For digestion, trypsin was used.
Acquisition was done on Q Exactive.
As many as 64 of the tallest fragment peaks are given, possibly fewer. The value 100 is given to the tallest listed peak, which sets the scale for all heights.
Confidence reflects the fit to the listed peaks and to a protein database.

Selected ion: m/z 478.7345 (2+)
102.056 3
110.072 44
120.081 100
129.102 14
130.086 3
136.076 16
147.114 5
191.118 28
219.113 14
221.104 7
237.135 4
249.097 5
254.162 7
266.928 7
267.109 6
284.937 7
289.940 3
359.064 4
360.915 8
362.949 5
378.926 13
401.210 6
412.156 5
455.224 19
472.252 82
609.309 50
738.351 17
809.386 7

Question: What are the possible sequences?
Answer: FAEHPREA
ID confidence: high, 99%

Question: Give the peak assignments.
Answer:
immonium F: 120.08
y(4): 472.25
y(5): 609.31
immonium H: 110.07
a(2): 191.12
y(4)-NH3: 455.22
y(6): 738.35
b(2): 219.11
internal PR: 254.16
y(7): 809.39
internal EH: 267.11
internal EH-H2O: 249.10
immonium E: 102.06

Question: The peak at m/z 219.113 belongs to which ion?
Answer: That peak, m/z 219.113, is b(2): the first 2 residues (FA), charge 1+.

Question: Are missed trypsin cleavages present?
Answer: 1, on the C-terminal side of R6.

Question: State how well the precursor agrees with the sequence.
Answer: Error in ppm: +3.4 (calculated m/z 478.7329).

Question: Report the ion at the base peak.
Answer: m/z 120.081, ion immonium F, the immonium ion of phenylalanine.